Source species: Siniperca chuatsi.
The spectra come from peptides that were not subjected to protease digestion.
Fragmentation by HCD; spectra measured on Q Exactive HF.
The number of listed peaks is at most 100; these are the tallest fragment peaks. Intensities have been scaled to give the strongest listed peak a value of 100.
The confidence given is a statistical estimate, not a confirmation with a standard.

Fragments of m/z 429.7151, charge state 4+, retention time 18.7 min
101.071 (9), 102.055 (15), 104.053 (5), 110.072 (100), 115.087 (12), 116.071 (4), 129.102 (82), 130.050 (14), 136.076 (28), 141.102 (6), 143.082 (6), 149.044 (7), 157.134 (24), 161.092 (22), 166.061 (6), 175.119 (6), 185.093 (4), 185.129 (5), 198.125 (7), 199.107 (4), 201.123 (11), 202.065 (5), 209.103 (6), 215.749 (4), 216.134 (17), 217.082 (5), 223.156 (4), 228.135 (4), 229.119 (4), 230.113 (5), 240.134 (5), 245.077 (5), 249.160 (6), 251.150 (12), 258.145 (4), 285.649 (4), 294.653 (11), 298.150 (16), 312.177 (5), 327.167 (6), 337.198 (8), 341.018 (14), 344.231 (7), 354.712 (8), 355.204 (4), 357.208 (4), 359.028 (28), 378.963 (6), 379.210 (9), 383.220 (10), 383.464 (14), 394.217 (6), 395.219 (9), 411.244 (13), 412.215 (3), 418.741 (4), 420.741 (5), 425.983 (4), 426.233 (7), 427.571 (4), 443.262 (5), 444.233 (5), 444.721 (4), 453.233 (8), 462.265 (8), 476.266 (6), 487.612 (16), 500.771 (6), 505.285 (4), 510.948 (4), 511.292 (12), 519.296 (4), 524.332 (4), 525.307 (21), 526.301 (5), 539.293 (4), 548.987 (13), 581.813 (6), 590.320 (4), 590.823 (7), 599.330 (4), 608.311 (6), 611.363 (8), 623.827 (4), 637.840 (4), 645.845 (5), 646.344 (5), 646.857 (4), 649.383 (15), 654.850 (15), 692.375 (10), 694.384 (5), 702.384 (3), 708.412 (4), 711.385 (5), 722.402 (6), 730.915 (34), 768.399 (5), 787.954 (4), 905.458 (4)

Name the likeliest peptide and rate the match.
SKQEYDEAGPSIVHR - confident, 99%

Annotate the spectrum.
Imm-Q (101.071), Imm-E (102.055), Imm-H (110.072), Imm-Y (136.076), y1 (175.119), b2-H2O (198.125), b2-NH3 (199.107), b2 (216.134), y2 (312.177), b3-NH3 (327.167), y6(2+) (354.712), y7(2+) (383.220), y3-NH3 (394.217), y3 (411.244), y8(2+) (418.741), y4 (524.332), y5 (611.363), y6 (708.412)

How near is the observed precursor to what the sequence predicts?
m/z (calc) = 429.7141; error = +2.2 ppm.

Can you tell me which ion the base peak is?
Assignment for m/z 110.072: Imm-H, i.e. the immonium ion of histidine.